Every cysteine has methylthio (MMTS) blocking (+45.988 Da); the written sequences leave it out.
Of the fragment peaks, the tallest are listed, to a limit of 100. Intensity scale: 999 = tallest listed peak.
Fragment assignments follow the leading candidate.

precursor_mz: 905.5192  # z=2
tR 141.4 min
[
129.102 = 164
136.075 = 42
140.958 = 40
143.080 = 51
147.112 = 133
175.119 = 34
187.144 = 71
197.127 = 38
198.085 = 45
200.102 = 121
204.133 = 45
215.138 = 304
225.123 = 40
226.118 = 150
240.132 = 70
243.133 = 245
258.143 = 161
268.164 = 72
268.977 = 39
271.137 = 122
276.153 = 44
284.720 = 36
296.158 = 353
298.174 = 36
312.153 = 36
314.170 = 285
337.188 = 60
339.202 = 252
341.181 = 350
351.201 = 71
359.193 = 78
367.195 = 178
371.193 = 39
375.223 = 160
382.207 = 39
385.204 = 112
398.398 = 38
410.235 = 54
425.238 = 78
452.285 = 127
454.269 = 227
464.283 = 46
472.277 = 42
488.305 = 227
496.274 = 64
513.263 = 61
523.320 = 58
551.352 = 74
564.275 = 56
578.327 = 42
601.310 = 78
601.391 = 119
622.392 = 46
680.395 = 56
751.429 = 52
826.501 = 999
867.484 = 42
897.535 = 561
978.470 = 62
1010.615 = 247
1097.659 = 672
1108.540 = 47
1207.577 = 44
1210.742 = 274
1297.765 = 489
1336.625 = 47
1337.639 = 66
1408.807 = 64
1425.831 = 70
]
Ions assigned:
147.112: y1+
276.153: y2+
375.223: y3+
488.305: y4+
601.391: y5+
826.501: y7+
897.535: y8+
1010.615: y9+
1097.659: y10+
1210.742: y11+
1297.765: y12+
1425.831: y13+
243.133: b2+
314.170: b3+
385.204: b4+
513.263: b5+
129.102: y1-H2O+
258.143: y2-H2O+
1408.807: y13-NH3+
225.123: b2-H2O+
296.158: b3-H2O+
367.195: b4-H2O+
215.138: a2+
143.080: int(AA)
200.102: int(AQ)
226.118: int(PQ)
271.137: int(AAQ)
339.202: int(PQI)
410.235: int(LAPQ)
452.285: int(PQIL)
551.352: int(PQILV)
680.395: int(PQILVE)
Candidate sequences:
#1 ELAAQSLSLAPQILVEK (prob. 0.99)
PTMs: none
Molecular formula: C81H140N20O26
Theoretical neutral mass: 1809.0248 Da
Error: -0.5 ppm
Explained intensity: 75%
Bond coverage: 14 of 16
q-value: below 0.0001
From protein: Carbamoyl phosphate synthase arginine-specific large chain (CPA2, P03965)
Residues whose order the peaks leave open: E1-L2, P11-Q12

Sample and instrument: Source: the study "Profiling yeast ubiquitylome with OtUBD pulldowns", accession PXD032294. In terms of species, the sample is from Saccharomyces cerevisiae. Recorded for this sample: material: whole cell lysate, affinity pulldown eluate; medium: YPD; time: mid-exponential phase. The peptides result from digestion with trypsin. The data come from Q Exactive.